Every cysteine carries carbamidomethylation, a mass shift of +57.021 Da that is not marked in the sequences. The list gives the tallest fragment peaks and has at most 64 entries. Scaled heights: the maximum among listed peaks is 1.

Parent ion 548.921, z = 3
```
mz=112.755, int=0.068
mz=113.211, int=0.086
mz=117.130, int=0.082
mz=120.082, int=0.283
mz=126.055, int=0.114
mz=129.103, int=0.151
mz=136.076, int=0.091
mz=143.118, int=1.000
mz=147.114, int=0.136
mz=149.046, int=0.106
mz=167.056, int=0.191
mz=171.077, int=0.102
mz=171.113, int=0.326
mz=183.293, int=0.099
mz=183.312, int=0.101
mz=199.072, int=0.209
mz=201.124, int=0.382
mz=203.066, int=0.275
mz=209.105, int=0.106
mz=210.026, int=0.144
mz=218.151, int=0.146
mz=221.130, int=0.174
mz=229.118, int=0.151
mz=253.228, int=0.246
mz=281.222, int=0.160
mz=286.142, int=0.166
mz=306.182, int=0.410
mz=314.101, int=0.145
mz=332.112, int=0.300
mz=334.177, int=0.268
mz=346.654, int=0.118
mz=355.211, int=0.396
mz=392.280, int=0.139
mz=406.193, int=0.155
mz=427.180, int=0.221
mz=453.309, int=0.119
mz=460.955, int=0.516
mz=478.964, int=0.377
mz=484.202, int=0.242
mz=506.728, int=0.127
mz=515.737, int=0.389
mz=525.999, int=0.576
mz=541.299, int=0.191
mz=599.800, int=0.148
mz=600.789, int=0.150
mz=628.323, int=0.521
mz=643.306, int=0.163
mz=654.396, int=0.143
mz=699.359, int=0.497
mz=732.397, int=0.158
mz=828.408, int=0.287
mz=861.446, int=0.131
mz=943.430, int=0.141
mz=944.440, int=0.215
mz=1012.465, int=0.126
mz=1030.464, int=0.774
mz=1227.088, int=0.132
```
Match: ESDLGISDEASWHAK
Confidence in the match: confident
Share of listed intensity explained: 41%
Cleavages seen: 10 of 14
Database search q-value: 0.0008
Peaks accounted for:
129.103 y1-H2O
147.114 y1
199.072 b2-H2O
201.124 y2-NH3
218.151 y2
286.142 DLG internal
314.101 b3-H2O
332.112 b3
355.211 y3
406.193 y7-NH3²⁺
427.180 b4-H2O
484.202 b5-H2O
506.728 y9-H2O²⁺
515.737 y9²⁺
600.789 y11²⁺
628.323 y5
699.359 y6
828.408 y7
943.430 y8
1030.464 y9

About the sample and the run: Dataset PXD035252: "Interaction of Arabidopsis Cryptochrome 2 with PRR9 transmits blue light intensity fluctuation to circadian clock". Sample organism: Arabidopsis thaliana. Recorded for this sample: genotype: PRR9:PRR9-GFP transgenic; material: seedlings; treatment: blue light 40 µmol m-2 s-1; time: 5 h blue light from ZT0 (ZT5); medium: MS medium with 3% sucrose; extract: GFP-Trap immunoprecipitation of PRR9-GFP, on-bead trypsin digest. Protein digestion was performed with trypsin. Acquisition: HCD on Orbitrap Fusion Lumos.